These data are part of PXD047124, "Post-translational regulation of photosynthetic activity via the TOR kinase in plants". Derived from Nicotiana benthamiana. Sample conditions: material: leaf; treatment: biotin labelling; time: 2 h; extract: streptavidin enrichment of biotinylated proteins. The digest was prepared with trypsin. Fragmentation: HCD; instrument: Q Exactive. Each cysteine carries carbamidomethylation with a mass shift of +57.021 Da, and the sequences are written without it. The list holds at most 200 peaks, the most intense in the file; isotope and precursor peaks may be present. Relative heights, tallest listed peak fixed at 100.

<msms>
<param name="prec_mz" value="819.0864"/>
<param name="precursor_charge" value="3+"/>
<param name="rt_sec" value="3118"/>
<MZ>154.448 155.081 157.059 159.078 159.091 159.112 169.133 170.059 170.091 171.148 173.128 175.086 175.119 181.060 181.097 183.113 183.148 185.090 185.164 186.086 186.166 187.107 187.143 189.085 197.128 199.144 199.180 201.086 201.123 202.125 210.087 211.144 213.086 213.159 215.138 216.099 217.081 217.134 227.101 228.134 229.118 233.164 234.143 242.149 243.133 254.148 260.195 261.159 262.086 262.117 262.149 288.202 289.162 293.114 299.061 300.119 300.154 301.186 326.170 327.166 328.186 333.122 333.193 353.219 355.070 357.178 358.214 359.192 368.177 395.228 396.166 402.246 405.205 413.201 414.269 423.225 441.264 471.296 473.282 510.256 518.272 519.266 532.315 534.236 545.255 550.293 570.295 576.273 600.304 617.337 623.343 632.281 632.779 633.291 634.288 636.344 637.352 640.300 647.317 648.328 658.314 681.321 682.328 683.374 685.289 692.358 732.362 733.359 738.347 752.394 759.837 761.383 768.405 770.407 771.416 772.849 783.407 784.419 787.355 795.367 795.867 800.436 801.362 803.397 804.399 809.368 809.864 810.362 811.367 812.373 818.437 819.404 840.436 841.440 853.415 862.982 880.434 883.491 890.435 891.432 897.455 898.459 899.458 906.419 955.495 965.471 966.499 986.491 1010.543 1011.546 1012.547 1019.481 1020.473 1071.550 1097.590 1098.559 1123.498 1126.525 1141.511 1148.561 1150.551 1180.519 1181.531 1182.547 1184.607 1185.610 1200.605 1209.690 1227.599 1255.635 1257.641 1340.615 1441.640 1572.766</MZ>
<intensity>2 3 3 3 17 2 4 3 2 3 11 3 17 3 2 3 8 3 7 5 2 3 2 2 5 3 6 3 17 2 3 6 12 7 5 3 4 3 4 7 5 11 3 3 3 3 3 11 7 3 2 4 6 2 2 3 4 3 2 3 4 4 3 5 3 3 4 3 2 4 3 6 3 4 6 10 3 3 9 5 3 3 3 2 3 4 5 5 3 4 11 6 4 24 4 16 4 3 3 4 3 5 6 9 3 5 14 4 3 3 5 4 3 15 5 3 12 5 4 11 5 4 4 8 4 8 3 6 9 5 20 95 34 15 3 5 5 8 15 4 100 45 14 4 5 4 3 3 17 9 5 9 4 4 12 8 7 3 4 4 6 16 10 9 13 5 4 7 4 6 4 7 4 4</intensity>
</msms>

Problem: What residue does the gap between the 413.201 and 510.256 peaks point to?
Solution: Gap of 97.055 observed, consistent with residue mass 97.053 for proline (P).

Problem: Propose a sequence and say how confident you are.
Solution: ISPDPIFLTSEASSIGGFYAINR - 99%

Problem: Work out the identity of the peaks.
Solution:
175.12  y1
289.16  y2
402.25  y3
473.28  y4
636.34  y5
783.41  y6
840.44  y7
897.46  y8
1010.54  y9
1184.61  y11
1255.64  y12
1572.77  y15
201.12  b2
413.20  b4
510.26  b5
623.34  b6
770.41  b7
883.49  b8
1200.61  b11
880.43  y8-NH3
183.11  b2-H2O
752.39  b7-H2O
173.13  a2
183.15  int. PI-CO
185.09  int. SP
187.14  int. LT-CO
189.09  int. TS
197.13  int. LT-H2O
201.09  int. EA
211.14  int. PI
213.09  int. PD
215.14  int. LT
217.08  int. SE
228.13  int. IN
233.16  int. IF-CO
261.16  int. IF
262.12  int. GGF
300.12  int. SPD
326.17  int. DPI
358.21  int. PIF
359.19  int. ASSI
423.23  int. PDPI
471.30  int. PIFL
570.30  int. PDPIF
683.37  int. PDPIFL
202.13  b2 isotope
637.35  y5 isotope
771.42  b7 isotope
841.44  y7 isotope
898.46  y8 isotope
899.46  y8 2nd isotope
1011.55  y9 isotope
1012.55  y9 2nd isotope
1185.61  y11 isotope

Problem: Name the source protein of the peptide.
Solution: Clathrin heavy chain (LOC104211205, A0A1U7UQZ7, Nicotiana sylvestris), residues 311 to 333; number of other genes with the same peptide: 1.